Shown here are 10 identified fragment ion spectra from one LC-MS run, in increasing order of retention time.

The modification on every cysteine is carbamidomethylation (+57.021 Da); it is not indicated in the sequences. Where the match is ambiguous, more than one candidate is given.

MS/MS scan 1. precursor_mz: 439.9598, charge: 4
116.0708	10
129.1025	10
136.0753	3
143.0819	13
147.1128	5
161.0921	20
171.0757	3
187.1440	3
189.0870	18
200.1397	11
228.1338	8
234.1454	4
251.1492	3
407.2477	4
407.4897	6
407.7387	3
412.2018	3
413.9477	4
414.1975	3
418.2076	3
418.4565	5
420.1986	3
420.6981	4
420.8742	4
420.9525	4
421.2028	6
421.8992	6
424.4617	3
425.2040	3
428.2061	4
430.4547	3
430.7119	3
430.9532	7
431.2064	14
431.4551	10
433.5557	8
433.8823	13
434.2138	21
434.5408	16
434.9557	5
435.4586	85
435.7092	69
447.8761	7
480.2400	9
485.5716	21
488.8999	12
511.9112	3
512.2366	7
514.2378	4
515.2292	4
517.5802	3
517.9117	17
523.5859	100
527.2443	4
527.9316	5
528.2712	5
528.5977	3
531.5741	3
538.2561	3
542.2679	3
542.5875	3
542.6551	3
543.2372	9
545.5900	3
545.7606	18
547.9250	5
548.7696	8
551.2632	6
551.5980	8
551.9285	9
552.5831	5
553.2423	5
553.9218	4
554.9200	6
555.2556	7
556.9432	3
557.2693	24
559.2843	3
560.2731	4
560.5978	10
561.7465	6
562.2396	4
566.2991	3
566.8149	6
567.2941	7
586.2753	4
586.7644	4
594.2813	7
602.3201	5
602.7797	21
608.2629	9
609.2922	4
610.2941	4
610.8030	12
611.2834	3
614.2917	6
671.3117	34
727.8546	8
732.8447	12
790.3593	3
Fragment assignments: 129.1025 (y1-H2O), 147.1128 (y1), 161.0921 (a2), 171.0757 (b2-H2O), 189.0870 (b2), 200.1397 (internal NL-CO), 228.1338 (internal NL), 435.4586 (parent-H2O^4), 435.7092 (parent-NH3^4), 447.8761 (y11^3), 480.2400 (y8^2), 485.5716 (y12^3), 523.5859 (y13^3), 548.7696 (y9^2), 557.2693 (y14^3), 586.2753 (parent^3), 614.2917 (y10^2), 671.3117 (y11^2), 727.8546 (y12^2)
Candidates, best first:
- STNLNMHMRTHTGEK - almost certain

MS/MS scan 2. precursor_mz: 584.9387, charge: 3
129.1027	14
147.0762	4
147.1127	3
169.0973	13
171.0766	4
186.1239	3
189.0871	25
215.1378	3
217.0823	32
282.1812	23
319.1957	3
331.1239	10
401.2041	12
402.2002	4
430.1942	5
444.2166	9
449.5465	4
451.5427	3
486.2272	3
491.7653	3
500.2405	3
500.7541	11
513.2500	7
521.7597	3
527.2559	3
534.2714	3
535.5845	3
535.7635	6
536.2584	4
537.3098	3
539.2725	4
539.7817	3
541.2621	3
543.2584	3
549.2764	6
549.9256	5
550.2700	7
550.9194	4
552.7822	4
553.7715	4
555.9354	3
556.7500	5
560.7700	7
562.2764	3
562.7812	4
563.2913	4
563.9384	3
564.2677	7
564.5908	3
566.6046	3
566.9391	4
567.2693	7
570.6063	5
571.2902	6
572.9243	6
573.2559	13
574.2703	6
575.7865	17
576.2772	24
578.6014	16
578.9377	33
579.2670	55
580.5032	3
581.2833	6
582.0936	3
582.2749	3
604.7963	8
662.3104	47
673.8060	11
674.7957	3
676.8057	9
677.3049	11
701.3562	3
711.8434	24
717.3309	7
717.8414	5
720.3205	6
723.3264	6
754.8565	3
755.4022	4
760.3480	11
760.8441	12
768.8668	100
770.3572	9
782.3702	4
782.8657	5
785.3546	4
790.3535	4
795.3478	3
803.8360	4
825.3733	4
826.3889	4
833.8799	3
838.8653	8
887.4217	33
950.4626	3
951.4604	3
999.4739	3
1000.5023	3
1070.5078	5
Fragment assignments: 129.1027 (y1-H2O), 147.1127 (y1), 189.0871 (a2), 215.1378 (y4-NH3^2), 217.0823 (b2), 331.1239 (b3), 402.2002 (a4), 430.1942 (b4), 539.2725 (y9^2), 578.9377 (parent-H2O^3), 579.2670 (parent-NH3^3), 604.7963 (y10^2), 662.3104 (y11^2), 711.8434 (y12^2), 760.3480 (y13-NH3^2), 760.8441 (y13-NH3^2 isotope), 768.8668 (y13^2)
Candidates, best first:
- SENVDMNSNRCLSVK - highly likely

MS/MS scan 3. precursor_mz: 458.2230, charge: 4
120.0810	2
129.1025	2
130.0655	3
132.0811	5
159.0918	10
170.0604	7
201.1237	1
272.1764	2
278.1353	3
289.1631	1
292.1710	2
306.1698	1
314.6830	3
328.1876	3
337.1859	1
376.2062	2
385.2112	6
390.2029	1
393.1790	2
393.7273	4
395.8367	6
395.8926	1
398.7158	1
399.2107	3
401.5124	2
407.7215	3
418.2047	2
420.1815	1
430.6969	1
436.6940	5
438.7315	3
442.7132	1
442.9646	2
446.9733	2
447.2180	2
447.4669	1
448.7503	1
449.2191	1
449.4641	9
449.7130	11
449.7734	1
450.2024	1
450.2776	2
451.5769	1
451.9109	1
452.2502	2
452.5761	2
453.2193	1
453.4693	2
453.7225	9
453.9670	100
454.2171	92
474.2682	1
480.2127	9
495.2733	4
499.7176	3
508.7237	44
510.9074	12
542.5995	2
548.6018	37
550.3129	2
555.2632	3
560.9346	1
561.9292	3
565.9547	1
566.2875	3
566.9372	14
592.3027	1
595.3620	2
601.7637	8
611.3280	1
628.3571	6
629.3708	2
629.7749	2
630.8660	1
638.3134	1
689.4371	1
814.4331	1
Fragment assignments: 159.0918 (immonium W), 272.1764 (a2), 278.1353 (y4^2), 289.1631 (y2), 306.1698 (b5-NH3^2), 314.6830 (b5^2), 393.1790 (y6^2), 398.7158 (b6-H2O^2), 399.2107 (b6-NH3^2), 401.5124 (y10^3), 407.7215 (b6^2), 418.2047 (y3), 436.6940 (y7^2), 453.7225 (parent-H2O^4), 453.9670 (parent-NH3^4), 454.2171 (parent-NH3^4 isotope), 480.2127 (y8^2), 499.7176 (y9-H2O^2), 508.7237 (y9^2), 510.9074 (y13^3), 548.6018 (y14^3), 555.2632 (y4), 601.7637 (y10^2), 611.3280 (b5-NH3), 628.3571 (b5), 638.3134 (b11^2), 814.4331 (b6)
Candidates, best first:
- WLRATWGSSTEHENR - almost certain

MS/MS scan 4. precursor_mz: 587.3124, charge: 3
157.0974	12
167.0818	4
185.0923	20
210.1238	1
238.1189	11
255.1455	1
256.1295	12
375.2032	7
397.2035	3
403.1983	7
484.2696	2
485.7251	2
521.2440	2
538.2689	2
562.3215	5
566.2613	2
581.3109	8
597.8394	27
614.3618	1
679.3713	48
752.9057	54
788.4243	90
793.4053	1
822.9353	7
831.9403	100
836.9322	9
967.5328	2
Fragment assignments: 157.0974 (a2), 167.0818 (b2-H2O), 185.0923 (b2), 238.1189 (b3-H2O), 255.1455 (y2-NH3), 256.1295 (b3), 375.2032 (a4), 397.2035 (b7^2), 403.1983 (b4), 484.2696 (y8^2), 538.2689 (a5), 562.3215 (y9^2), 566.2613 (b5), 581.3109 (parent-H2O^3), 597.8394 (y10^2), 614.3618 (y5), 679.3713 (y11^2), 752.9057 (y12^2), 788.4243 (y13^2), 793.4053 (b7), 822.9353 (y14-H2O^2), 831.9403 (y14^2), 967.5328 (y8)
Candidates, best first:
- PSAFYARPQQTIQPR - almost certain

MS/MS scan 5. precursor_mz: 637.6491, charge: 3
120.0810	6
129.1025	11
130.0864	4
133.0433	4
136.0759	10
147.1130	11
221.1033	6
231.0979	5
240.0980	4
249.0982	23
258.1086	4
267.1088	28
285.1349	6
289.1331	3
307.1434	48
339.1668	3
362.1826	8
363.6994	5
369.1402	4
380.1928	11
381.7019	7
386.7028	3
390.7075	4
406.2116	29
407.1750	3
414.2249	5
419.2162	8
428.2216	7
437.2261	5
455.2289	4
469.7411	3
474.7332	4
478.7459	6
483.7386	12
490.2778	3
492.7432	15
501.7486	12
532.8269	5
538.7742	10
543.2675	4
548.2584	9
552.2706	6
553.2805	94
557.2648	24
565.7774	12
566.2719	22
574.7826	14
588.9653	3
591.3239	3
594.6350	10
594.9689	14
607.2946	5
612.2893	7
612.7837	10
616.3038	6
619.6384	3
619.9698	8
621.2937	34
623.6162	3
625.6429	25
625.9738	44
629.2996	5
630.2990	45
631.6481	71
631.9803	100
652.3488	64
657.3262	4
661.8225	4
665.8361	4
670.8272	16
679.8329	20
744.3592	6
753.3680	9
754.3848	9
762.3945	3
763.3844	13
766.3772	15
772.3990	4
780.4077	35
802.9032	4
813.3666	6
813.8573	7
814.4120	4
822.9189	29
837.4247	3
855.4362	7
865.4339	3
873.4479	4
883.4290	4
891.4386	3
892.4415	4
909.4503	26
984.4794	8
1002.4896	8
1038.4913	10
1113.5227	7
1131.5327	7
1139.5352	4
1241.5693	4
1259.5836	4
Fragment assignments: 120.0810 (immonium F), 129.1025 (y1-H2O), 130.0864 (y1-NH3), 133.0433 (immonium C(cam)), 136.0759 (immonium Y), 147.1130 (y1), 231.0979 (internal TE), 240.0980 (internal EQ-H2O), 249.0982 (b2-H2O), 258.1086 (internal EQ), 267.1088 (b2), 289.1331 (y2-H2O), 307.1434 (y2), 362.1826 (b3-H2O), 380.1928 (b3), 386.7028 (b6^2), 390.7075 (y6^2), 406.2116 (y3), 407.1750 (internal FVC), 428.2216 (b7-H2O^2), 437.2261 (b7^2), 455.2289 (y7^2), 490.2778 (b4-H2O), 492.7432 (b8-H2O^2), 501.7486 (b8^2), 553.2805 (y4), 557.2648 (b9-H2O^2), 566.2719 (b9^2), 591.3239 (b5-H2O), 594.6350 (y14^3), 594.9689 (y14^3 isotope), 621.2937 (b10-H2O^2), 630.2990 (b10^2), 631.6481 (parent-H2O^3), 631.9803 (parent-H2O^3 isotope), 652.3488 (y5), 670.8272 (b11-H2O^2), 679.8329 (b11^2), 744.3592 (b12-H2O^2), 753.3680 (b12^2), 754.3848 (b6-H2O), 763.3844 (y6-NH3), 766.3772 (y12^2), 772.3990 (b6), 780.4077 (y6), 802.9032 (b13^2), 814.4120 (y13-NH3^2), 822.9189 (y13^2), 855.4362 (b7-H2O), 873.4479 (b7), 909.4503 (y7), 984.4794 (b8-H2O), 1002.4896 (b8), 1038.4913 (y8), 1113.5227 (b9-H2O), 1131.5327 (b9), 1139.5352 (y9), 1241.5693 (b10-H2O), 1259.5836 (b10)
Candidates, best first:
- EHLKTYTEEQVFVCK - almost certain

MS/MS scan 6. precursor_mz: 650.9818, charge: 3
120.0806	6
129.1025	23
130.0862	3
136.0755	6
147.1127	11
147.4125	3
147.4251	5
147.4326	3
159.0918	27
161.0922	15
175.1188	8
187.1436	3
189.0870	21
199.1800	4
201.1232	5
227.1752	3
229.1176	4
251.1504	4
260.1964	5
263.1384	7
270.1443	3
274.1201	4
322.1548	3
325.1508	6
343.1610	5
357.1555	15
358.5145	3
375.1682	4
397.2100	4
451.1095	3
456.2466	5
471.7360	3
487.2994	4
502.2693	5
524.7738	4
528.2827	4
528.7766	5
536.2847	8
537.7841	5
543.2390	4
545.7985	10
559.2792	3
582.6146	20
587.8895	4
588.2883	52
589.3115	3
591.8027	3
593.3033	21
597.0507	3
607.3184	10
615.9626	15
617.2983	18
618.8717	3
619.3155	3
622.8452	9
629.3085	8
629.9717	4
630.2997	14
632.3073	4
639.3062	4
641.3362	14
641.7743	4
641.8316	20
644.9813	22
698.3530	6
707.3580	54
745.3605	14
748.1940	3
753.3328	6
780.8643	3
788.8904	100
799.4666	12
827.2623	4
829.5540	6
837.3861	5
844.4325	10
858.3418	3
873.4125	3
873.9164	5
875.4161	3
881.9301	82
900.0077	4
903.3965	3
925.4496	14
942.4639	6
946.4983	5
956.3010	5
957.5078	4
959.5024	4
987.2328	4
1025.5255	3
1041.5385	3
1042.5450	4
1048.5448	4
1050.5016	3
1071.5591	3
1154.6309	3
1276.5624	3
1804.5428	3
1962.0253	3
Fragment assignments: 136.0755 (immonium Y), 159.0918 (immonium W), 161.0922 (a2), 175.1188 (y1), 189.0870 (b2), 201.1232 (internal EV-CO), 229.1176 (internal EV), 274.1201 (internal SW), 357.1555 (b3-H2O), 375.1682 (b3), 487.2994 (y4), 524.7738 (y8^2), 588.2883 (y13^3), 593.3033 (y9^2), 617.2983 (y14^3), 644.9813 (parent-H2O^3), 698.3530 (y11-H2O^2), 707.3580 (y11^2), 788.8904 (y12^2), 873.4125 (y13-NH3^2), 873.9164 (y13-NH3^2 isotope), 881.9301 (y13^2), 903.3965 (b7), 925.4496 (y14^2), 1048.5448 (y8)
Candidates, best first:
- TSWYEVHCICKNVVR - almost certain

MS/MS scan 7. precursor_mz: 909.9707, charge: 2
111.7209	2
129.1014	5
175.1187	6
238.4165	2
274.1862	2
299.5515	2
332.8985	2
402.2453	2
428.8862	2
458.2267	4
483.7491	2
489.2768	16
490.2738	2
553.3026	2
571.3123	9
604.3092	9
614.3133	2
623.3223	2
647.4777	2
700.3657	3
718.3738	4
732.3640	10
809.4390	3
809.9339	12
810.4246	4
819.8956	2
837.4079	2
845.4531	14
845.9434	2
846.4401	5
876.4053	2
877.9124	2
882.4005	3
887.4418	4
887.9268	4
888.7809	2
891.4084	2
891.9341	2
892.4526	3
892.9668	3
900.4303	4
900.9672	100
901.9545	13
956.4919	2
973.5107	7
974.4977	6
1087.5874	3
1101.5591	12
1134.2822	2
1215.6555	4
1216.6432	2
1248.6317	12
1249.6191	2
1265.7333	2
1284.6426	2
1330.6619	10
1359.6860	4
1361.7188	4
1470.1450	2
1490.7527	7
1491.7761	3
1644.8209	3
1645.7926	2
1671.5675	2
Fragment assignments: 175.1187 (y1), 274.1862 (y2), 402.2453 (y3), 458.2267 (b4), 489.2768 (y4), 553.3026 (b5-H2O), 571.3123 (b5), 604.3092 (y5), 700.3657 (b6-H2O), 718.3738 (b6), 732.3640 (y6), 809.9339 (y13^2), 845.4531 (y7), 846.4401 (b7), 900.9672 (parent-H2O^2), 956.4919 (b8-H2O), 973.5107 (y8), 974.4977 (b8), 1087.5874 (b9), 1101.5591 (y9), 1215.6555 (b10), 1248.6317 (y10), 1330.6619 (b11), 1361.7188 (y11), 1490.7527 (y12), 1644.8209 (b14)
Candidates, best first:
- EAKELFQQLQDSQVR - almost certain

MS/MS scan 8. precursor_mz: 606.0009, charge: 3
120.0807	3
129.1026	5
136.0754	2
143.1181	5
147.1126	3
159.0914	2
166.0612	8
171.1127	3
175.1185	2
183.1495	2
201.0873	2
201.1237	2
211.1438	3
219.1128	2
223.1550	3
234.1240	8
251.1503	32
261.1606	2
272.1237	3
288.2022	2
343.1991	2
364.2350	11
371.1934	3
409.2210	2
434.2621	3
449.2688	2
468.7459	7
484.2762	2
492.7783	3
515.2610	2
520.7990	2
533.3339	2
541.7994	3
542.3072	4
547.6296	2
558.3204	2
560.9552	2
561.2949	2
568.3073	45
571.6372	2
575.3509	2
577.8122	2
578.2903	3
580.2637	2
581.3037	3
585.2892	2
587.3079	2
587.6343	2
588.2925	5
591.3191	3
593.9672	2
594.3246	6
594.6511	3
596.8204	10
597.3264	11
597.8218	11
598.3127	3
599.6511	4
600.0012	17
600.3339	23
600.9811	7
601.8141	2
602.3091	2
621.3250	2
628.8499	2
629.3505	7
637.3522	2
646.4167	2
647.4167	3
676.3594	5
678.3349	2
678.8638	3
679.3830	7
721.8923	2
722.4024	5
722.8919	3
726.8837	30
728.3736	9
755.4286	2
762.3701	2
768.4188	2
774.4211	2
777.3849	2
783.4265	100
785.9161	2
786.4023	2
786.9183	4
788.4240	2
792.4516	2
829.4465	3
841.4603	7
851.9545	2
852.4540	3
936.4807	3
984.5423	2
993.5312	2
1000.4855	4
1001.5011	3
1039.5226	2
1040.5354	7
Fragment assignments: 120.0807 (immonium F), 159.0914 (immonium W), 175.1185 (y1), 201.1237 (internal TV), 223.1550 (a2), 251.1503 (b2), 288.2022 (y2), 364.2350 (b3), 558.3204 (y5-NH3), 568.3073 (y14^3), 575.3509 (y5), 600.0012 (parent-H2O^3), 600.3339 (parent-H2O^3 isotope), 621.3250 (b10^2), 676.3594 (y11^2), 726.8837 (y12^2), 774.4211 (y13-H2O^2), 783.4265 (y13^2), 851.9545 (y14^2), 852.4540 (y14^2 isotope)
Candidates, best first:
- IHLTTERGFWTVSLR - almost certain

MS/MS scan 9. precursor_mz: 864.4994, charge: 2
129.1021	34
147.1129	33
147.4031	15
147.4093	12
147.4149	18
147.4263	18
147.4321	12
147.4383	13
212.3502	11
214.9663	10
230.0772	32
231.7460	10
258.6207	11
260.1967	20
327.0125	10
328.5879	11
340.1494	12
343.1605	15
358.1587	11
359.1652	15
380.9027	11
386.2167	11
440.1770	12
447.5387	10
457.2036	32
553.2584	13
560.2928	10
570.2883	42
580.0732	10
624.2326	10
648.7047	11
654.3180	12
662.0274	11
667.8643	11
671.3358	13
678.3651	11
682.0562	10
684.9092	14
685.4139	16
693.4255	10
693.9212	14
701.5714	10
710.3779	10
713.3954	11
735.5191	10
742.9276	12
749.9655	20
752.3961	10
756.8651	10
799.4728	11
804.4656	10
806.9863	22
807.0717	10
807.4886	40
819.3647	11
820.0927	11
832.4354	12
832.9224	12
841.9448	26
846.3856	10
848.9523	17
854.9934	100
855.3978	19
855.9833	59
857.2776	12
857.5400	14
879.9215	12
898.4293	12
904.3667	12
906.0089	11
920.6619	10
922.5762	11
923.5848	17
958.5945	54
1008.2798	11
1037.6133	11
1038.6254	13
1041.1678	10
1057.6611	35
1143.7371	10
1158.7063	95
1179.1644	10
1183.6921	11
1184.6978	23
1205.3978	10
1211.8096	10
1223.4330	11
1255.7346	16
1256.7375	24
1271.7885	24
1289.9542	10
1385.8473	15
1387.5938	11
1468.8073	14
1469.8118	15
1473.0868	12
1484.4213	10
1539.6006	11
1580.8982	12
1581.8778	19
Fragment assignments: 129.1021 (y1-H2O), 147.1129 (y1), 230.0772 (b2), 260.1967 (y2), 343.1605 (b3), 440.1770 (b4-NH3), 457.2036 (b4), 553.2584 (b5-NH3), 570.2883 (b5), 654.3180 (b6-NH3), 671.3358 (b6), 678.3651 (b12^2), 684.9092 (y12-NH3^2), 685.4139 (y12-NH3^2 isotope), 693.4255 (y12^2), 693.9212 (y12^2 isotope), 749.9655 (y13^2), 752.3961 (b7-H2O), 806.9863 (y14^2), 807.4886 (y14^2 isotope), 855.9833 (parent-NH3^2), 857.5400 (y7), 958.5945 (y8), 1057.6611 (y9), 1158.7063 (y10), 1271.7885 (y11), 1385.8473 (y12), 1468.8073 (b13), 1469.8118 (b13 isotope), 1581.8778 (b14)
Candidates, best first:
- DNLNLTVTLQDKLLK - almost certain

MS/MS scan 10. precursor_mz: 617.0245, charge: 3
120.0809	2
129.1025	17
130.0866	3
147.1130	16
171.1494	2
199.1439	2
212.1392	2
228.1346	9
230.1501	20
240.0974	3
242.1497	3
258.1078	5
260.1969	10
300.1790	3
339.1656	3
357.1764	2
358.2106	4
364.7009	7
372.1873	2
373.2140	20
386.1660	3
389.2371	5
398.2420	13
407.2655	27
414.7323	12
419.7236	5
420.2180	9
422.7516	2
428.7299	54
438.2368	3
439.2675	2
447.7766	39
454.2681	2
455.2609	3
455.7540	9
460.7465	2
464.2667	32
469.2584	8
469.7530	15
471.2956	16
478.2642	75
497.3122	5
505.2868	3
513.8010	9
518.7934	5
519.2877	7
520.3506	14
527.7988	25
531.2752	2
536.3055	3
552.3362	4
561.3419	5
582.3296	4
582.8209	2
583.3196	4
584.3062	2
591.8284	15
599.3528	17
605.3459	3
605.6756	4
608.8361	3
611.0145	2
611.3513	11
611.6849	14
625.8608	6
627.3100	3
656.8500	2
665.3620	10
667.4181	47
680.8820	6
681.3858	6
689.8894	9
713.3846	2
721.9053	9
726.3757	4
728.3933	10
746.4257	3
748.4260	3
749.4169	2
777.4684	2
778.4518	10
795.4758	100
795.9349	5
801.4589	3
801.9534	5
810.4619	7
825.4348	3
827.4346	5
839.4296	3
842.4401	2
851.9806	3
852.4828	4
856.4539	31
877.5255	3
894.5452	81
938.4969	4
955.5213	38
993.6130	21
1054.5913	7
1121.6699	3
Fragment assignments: 120.0809 (immonium F), 129.1025 (y1-H2O), 130.0866 (y1-NH3), 147.1130 (y1), 171.1494 (internal VV-CO), 199.1439 (internal VV), 212.1392 (b2-H2O), 228.1346 (internal QV), 230.1501 (b2), 240.0974 (internal QE-H2O), 242.1497 (internal QI), 258.1078 (internal QE), 260.1969 (y2), 300.1790 (b5^2), 339.1656 (internal EQV-H2O), 357.1764 (internal EQV), 358.2106 (b3), 364.7009 (b6^2), 386.1660 (internal QEQ), 398.2420 (y6^2), 407.2655 (y3), 419.7236 (b7-H2O^2), 420.2180 (b7-NH3^2), 428.7299 (b7^2), 439.2675 (y7-NH3^2), 447.7766 (y7^2), 454.2681 (b4-NH3), 455.2609 (internal QVVQ), 469.2584 (b8-H2O^2), 469.7530 (b8-NH3^2), 471.2956 (b4), 478.2642 (b8^2), 497.3122 (y8^2), 518.7934 (b9-H2O^2), 519.2877 (b9-NH3^2), 520.3506 (y4), 527.7988 (b9^2), 561.3419 (y9^2), 582.3296 (b5-NH3), 582.8209 (b10-H2O^2), 583.3196 (b10-NH3^2), 591.8284 (b10^2), 599.3528 (b5), 611.3513 (parent-NH3^3), 611.6849 (parent-NH3^3 isotope), 625.8608 (y10^2), 656.8500 (b11-NH3^2), 665.3620 (b11^2), 667.4181 (y5), 680.8820 (y11-H2O^2), 681.3858 (y11-H2O^2 isotope), 689.8894 (y11^2), 713.3846 (b12-NH3^2), 721.9053 (b12^2), 728.3933 (b6), 746.4257 (y12^2), 778.4518 (y6-NH3), 795.4758 (y6), 801.4589 (y13-H2O^2), 801.9534 (y13-NH3^2), 810.4619 (y13^2), 839.4296 (b7-NH3), 851.9806 (b14^2), 852.4828 (b14^2 isotope), 856.4539 (b7), 877.5255 (y7-NH3), 894.5452 (y7), 938.4969 (b8-NH3), 955.5213 (b8), 993.6130 (y8), 1054.5913 (b9), 1121.6699 (y9)
Candidates, best first:
- TKQIQEQVVQFLFIK - almost certain

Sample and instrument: Conditions of this sample: run type: standard. Tandem mass spectra were obtained by HCD. Sample: chemically synthesised peptides.